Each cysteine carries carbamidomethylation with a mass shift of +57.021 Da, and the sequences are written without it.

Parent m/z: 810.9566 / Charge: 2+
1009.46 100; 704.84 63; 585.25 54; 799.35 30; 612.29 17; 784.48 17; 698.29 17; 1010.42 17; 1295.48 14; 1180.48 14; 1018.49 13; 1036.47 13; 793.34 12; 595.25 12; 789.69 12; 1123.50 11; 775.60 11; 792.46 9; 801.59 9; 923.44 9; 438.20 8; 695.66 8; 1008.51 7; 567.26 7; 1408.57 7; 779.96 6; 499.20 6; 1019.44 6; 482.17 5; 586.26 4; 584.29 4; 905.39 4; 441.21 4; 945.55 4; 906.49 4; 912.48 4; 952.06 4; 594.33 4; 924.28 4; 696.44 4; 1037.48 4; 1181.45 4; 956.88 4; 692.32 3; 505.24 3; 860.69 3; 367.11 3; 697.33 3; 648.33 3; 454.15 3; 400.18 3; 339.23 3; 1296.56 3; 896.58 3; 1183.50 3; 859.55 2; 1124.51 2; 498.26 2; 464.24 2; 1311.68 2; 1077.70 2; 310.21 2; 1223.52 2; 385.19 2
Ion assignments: no assignments
Suggested sequence: not identified

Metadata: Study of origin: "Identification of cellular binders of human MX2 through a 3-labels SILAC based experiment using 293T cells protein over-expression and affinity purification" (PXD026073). The sample was sourced from Homo sapiens. Sample conditions: strain: 293T; material: cell lysate; extract: streptavidin affinity purification. Proteolytic enzyme: trypsin. Instrument used: LTQ Orbitrap Velos. MS2 resolution: low (0.5 m/z tolerance).